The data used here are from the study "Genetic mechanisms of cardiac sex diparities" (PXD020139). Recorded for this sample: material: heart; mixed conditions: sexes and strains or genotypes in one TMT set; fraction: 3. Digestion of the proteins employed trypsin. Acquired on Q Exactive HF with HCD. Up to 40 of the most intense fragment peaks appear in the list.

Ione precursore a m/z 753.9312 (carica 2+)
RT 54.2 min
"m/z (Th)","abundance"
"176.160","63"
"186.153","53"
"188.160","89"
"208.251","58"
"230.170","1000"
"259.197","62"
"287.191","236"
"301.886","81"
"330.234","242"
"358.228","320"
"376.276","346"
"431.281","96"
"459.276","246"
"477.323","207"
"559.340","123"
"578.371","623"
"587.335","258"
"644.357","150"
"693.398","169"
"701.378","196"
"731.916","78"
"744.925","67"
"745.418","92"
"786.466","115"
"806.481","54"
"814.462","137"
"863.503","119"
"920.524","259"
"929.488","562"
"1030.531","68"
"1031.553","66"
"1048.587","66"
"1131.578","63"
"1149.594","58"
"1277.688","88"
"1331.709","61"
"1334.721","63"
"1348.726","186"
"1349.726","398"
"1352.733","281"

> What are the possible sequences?
  [+229.1629]-GATQGGLDTTK[+229.1629] - 0.99

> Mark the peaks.
230.170 tag ion; 259.197 a1; 287.191 b1; 330.234 a2; 358.228 b2; 376.276 y1; 431.281 a3; 459.276 b3; 477.323 y2; 559.340 a4; 578.371 y3; 587.335 b4; 644.357 b5; 693.398 y4; 701.378 b6; 744.925 precursor-H2O 2+; 745.418 precursor-NH3 2+; 786.466 a7; 806.481 y5; 814.462 b7; 863.503 y6; 920.524 y7; 929.488 b8; 1030.531 b9; 1031.553 y8-NH3; 1048.587 y8; 1131.578 b10

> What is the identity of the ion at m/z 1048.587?
m/z 1048.587 is assigned as y8, that is, the last 8 residues (QGGLDTTK), charge 1+.

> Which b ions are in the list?
b1, b2, b3, b4, b5, b6, b7, b8, b9 and b10.

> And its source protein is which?
Perilipin-4 (Plin4, O88492), residues 906 to 916.

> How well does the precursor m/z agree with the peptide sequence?
The theoretical m/z is 753.9300, which gives an error of +1.5 ppm.